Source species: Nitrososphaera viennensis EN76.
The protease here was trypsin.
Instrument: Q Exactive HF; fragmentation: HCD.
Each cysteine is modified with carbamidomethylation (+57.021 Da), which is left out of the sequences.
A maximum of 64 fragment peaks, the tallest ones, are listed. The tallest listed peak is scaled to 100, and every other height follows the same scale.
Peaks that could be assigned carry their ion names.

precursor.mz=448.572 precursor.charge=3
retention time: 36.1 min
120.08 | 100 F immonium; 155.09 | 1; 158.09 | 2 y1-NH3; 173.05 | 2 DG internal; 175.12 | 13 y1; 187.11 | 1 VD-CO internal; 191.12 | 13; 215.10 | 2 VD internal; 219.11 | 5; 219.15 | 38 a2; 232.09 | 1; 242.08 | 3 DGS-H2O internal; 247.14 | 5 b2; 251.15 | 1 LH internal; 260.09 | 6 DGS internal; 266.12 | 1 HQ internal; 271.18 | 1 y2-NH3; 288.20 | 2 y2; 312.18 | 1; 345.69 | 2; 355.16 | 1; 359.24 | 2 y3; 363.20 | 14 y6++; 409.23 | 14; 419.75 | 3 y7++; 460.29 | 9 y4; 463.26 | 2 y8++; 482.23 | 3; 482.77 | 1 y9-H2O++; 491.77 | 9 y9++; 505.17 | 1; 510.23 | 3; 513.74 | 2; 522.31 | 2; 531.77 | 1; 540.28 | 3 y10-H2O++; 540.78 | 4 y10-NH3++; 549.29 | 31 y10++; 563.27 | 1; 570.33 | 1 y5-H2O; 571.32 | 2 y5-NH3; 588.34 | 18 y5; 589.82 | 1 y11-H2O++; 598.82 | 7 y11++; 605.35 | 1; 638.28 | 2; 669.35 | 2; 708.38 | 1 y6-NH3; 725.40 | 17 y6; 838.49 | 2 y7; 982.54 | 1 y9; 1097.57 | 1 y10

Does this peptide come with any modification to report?
No.

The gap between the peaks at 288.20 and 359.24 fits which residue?
Measured gap 71.04 versus residue mass 71.04: a match to alanine (A).

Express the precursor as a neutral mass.
1342.694 Da, the result of (m/z minus 1.00728) times 3.

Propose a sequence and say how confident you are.
FVDGSLHQTAIR, near certain, 99%

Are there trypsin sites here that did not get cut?
No site was missed.

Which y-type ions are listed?
y1, y2, y3, y4, y5, y6, y7, y8, y9, y10 and y11.